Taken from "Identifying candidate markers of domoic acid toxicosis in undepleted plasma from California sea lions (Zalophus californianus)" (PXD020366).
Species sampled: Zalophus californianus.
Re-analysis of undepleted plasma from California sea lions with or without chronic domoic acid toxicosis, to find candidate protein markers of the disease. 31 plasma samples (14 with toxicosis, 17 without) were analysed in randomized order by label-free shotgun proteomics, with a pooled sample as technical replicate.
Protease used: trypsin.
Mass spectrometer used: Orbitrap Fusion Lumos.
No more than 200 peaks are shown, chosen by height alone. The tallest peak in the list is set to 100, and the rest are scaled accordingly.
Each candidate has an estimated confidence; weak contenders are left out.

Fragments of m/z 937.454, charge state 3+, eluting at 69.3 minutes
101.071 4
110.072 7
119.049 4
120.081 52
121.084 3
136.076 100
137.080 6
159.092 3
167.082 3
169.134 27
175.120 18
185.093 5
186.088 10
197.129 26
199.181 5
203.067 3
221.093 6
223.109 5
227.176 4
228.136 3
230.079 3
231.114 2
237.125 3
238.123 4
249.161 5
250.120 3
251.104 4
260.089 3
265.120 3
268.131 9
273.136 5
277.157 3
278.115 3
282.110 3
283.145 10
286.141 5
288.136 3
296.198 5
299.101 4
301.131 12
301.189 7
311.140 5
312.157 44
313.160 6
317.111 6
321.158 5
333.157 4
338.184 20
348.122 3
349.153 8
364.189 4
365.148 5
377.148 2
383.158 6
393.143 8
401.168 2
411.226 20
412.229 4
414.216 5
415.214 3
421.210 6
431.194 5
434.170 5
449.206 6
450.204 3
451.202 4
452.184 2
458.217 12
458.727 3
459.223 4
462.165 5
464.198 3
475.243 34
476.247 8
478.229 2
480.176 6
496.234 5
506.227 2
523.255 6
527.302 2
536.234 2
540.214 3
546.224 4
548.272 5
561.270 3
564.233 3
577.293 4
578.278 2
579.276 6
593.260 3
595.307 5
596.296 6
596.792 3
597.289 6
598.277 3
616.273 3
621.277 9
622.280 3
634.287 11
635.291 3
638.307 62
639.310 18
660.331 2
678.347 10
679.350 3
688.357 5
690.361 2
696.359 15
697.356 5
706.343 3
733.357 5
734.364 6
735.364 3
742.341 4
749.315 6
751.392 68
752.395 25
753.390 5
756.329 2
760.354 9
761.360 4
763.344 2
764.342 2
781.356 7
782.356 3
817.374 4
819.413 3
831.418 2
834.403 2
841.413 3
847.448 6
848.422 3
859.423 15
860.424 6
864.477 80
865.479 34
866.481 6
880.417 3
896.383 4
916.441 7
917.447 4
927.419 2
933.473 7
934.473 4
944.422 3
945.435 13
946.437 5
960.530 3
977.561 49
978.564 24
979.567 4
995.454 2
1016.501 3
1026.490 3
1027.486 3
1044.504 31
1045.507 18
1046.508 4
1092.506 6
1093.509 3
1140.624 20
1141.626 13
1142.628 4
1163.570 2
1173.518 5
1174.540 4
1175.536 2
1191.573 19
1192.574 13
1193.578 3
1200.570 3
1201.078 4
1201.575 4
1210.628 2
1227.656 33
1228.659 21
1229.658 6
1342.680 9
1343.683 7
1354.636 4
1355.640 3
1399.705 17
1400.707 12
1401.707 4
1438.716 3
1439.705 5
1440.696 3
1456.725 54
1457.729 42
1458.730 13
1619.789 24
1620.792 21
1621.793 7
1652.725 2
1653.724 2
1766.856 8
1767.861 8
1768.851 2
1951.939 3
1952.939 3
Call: VPVDPSTYGQFYGGDSYIILYHYR
Posterior probability: 85%
Other possibilities: PVVDPSTYGQFYGGDSYIILYHYR [15%]
Two adjacent residues could be the other way round.
Calculated mass: 2809.3388 Da | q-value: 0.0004 | Protein: Gelsolin (GSN, A0A6P9FCQ6) | Residues: 453-476 | Taxon: Zalophus californianus | Observed mass: 2809.340 Da
Peak identities for the leading candidate: 175.120 is y1, 338.184 is y2, 475.243 is y3, 238.123 is y3++, 638.307 is y4, 751.392 is y5, 864.477 is y6, 977.561 is y7, 1140.624 is y8, 1227.656 is y9, 1342.680 is y10, 1399.705 is y11, 1456.725 is y12, 1619.789 is y13, 1766.856 is y14, 1951.939 is y16, 1200.570 is y20++, 197.129 is b2, 296.198 is b3, 411.226 is b4, 595.307 is b6, 696.359 is b7, 859.423 is b8, 916.441 is b9, 1044.504 is b10, 1191.573 is b11, 1354.636 is b12, 321.158 is y2-NH3, 458.217 is y3-NH3, 621.277 is y4-NH3, 311.140 is y4-NH3++, 734.364 is y5-NH3, 847.448 is y6-NH3, 960.530 is y7-NH3, 1210.628 is y9-NH3, 1438.716 is y12-H2O, 1439.705 is y12-NH3, 678.347 is b7-H2O, 841.413 is b8-H2O, 1026.490 is b10-H2O, 1174.540 is b11-NH3, 1652.725 is b16-H2O, 169.134 is a2, 1163.570 is a11, 167.082 is internal PS-H2O, 185.093 is internal PS, 186.088 is internal GQ, 199.181 is internal II-CO, 203.067 is internal DS, 221.093 is internal YG, 223.109 is internal SY-CO, 227.176 is internal II, 230.079 is internal GGD, 237.125 is internal TY-CO, 249.161 is internal YI-CO, 251.104 is internal SY, 260.089 is internal GDS, 265.120 is internal TY, 268.131 is internal PST-H2O, 273.136 is internal YH-CO, 277.157 is internal YI, 278.115 is internal YGG, 286.141 is internal PST, 301.131 is internal YH, 312.157 is internal PVD, 317.111 is internal GGDS, 333.157 is internal GQF, 349.153 is internal YGQ, 364.189 is internal SYI, 393.143 is internal YGGD, 401.168 is internal DPST, 414.216 is internal LYH, 449.206 is internal PSTY, 464.198 is internal YHY, 506.227 is internal PSTYG, 527.302 is internal ILYH, 597.289 is internal PVDPST, 634.287 is internal PSTYGQ, 101.071 is Q immonium, 110.072 is H immonium, 120.081 is F immonium, 136.076 is Y immonium, 121.084 is F immonium M+1, 137.080 is Y immonium M+1, 313.160 is internal PVD M+1, 412.229 is b4 M+1, 459.223 is y3-NH3 M+1, 476.247 is y3 M+1, 622.280 is y4-NH3 M+1, 635.291 is internal PSTYGQ M+1, 639.310 is y4 M+1, 679.350 is b7-H2O M+1, 735.364 is y5-NH3 M+1, 752.395 is y5 M+1, 860.424 is b8 M+1, 865.479 is y6 M+1, 866.481 is y6 M+2, 917.447 is b9 M+1, 978.564 is y7 M+1, 979.567 is y7 M+2, 1027.486 is b10-H2O M+1, 1045.507 is b10 M+1, 1046.508 is b10 M+2, 1141.626 is y8 M+1, 1142.628 is y8 M+2, 1175.536 is b11-NH3 M+1, 1192.574 is b11 M+1, 1193.578 is b11 M+2, 1201.078 is y20++ M+1, 1201.575 is y20++ M+2, 1228.659 is y9 M+1, 1229.658 is y9 M+2, 1343.683 is y10 M+1, 1355.640 is b12 M+1, 1400.707 is y11 M+1, 1401.707 is y11 M+2, 1457.729 is y12 M+1, 1458.730 is y12 M+2, 1620.792 is y13 M+1, 1621.793 is y13 M+2, 1653.724 is b16-H2O M+1, 1767.861 is y14 M+1, 1768.851 is y14 M+2, 1952.939 is y16 M+1